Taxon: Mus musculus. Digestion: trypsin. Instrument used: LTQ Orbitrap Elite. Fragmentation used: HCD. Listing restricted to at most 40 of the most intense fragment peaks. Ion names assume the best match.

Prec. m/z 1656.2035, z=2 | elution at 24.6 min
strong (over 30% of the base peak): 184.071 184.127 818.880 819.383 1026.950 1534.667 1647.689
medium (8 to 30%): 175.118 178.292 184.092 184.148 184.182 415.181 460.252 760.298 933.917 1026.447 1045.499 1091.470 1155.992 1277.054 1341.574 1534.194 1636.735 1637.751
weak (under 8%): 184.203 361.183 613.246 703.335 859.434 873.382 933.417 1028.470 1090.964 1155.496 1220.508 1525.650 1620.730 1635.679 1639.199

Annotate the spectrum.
{"175.118": "y1", "361.183": "y3", "415.181": "b4", "460.252": "y4", "613.246": "b6-18", "703.335": "y6", "760.298": "b7", "818.880": "y14^2+", "819.383": "y14^2+ isotope", "859.434": "y7", "873.382": "b8", "933.417": "y16^2+", "933.917": "y16^2+ isotope", "1026.447": "y18^2+", "1026.950": "y18^2+ isotope", "1028.470": "y9-17", "1045.499": "y9", "1090.964": "y19^2+", "1155.496": "y20^2+", "1525.650": "y27-17^2+", "1647.689": "p-17^2+"}

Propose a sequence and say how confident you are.
(ac)-SDLGSEELEEEGENDLGEYEGERNEVGER
Confidence: 0.99

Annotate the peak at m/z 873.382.
The peak at m/z 873.382 is b8: the first 8 residues (SDLGSEEL), charge 1+.

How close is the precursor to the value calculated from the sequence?
The mass error is +1.7 ppm, as the calculated m/z is 1656.2007.

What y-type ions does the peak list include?
y1, y3, y4, y6, y7, y9, y14, y16, y18, y19 and y20.

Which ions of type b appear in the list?
b4, b7 and b8.